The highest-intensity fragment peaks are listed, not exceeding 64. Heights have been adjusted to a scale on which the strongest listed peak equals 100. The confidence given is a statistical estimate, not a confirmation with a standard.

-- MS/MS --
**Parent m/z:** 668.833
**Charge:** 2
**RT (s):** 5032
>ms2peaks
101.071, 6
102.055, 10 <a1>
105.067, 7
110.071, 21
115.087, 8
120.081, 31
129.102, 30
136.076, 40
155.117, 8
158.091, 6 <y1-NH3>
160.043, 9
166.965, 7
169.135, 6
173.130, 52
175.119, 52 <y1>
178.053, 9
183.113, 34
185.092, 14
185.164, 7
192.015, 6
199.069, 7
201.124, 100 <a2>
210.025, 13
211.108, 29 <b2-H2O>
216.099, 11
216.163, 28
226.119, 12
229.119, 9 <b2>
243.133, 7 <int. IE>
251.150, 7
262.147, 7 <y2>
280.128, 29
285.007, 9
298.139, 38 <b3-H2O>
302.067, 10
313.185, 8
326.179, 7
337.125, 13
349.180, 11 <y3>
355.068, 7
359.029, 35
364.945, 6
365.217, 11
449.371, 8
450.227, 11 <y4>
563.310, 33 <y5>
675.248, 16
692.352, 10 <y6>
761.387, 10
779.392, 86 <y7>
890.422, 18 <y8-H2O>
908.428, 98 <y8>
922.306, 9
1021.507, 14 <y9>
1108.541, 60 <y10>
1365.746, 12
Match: EVSIESELTSSR
Probability correct: 0.99
PTMs: none | Calculated monoisotopic mass: 1335.6518 Da | Bonds covered: 10 of 11 | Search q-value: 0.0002 | Source protein: Uncharacterized protein (IscW_ISCW009032, B7Q381) | Residues: 1328-1339 | Measured neutral mass: 1335.651 Da | Order taken from the database: E1-V2

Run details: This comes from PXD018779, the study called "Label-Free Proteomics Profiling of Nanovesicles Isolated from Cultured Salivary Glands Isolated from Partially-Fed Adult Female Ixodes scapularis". Material from Ixodes scapularis was analysed. The sample: material: salivary gland extracellular vesicles; time: partially fed adult female, 24 hours ex vivo culture; medium: L15C300 vesicle-free medium; extract: sucrose gradient vesicle fraction. Digestion: trypsin. Mass spectrometer used: Q Exactive HF.